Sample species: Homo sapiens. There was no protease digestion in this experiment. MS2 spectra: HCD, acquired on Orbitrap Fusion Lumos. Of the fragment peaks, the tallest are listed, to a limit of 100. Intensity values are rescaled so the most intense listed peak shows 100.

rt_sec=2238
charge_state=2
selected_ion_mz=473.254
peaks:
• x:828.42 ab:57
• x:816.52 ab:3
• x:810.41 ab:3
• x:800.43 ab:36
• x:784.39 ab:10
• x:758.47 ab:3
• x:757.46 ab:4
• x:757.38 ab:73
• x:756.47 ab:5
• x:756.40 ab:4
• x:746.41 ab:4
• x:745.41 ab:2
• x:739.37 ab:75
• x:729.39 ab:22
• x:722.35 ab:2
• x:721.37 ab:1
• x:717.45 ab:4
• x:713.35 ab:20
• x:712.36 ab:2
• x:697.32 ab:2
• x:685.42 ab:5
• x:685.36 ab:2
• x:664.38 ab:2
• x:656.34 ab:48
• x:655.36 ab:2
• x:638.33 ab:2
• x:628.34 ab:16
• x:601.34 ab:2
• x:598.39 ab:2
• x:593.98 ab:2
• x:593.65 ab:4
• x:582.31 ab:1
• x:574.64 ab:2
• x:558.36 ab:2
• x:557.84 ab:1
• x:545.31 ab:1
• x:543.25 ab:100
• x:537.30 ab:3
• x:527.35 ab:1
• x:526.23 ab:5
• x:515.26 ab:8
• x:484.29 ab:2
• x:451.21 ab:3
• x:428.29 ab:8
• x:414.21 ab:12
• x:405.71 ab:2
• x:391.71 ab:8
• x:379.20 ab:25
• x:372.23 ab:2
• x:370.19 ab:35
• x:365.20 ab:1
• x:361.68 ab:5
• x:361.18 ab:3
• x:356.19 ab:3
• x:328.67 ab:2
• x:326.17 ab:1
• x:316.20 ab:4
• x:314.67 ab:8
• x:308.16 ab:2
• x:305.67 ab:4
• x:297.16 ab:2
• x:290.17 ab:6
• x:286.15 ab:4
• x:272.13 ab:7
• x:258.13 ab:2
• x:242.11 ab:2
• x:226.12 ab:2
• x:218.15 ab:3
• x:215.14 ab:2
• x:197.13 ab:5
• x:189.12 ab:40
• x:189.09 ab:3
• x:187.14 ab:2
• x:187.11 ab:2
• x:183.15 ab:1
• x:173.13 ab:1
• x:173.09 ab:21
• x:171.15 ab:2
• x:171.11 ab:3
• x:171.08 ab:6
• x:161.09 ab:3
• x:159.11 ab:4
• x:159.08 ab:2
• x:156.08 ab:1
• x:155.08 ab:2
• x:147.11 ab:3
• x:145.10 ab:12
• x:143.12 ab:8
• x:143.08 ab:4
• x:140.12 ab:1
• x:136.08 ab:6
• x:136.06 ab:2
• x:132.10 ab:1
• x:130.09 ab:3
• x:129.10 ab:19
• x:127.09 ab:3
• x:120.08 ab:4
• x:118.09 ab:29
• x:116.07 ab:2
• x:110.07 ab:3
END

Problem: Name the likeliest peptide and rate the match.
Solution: REQEITAV, very high, 99%

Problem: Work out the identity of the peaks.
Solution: 118.09 -> y1, 145.10 -> internal-TA-CO, 155.08 -> internal-TA-H2O, 171.11 -> y2-H2O, 173.09 -> internal-TA, 187.14 -> internal-IT-CO, 189.12 -> y2, 197.13 -> internal-IT-H2O, 215.14 -> internal-IT, 272.13 -> b4++, 286.15 -> b2, 290.17 -> y3, 328.67 -> b5++, 370.19 -> b6-H2O++, 379.20 -> b6++, 405.71 -> b7-H2O++, 414.21 -> b3, 515.26 -> a4, 526.23 -> b4-NH3, 543.25 -> b4, 628.34 -> a5, 638.33 -> b5-H2O, 656.34 -> b5, 729.39 -> a6, 739.37 -> b6-H2O, 757.38 -> b6, 800.43 -> a7, 810.41 -> b7-H2O, 828.42 -> b7
Likely interfering peptide: STASAVPLAK, charge 2, m/z 472.77; its peaks: 147.11 -> y1, 189.09 -> b2, 218.15 -> y2, 428.29 -> y4, 527.35 -> y5, 598.39 -> y6, 685.42 -> y7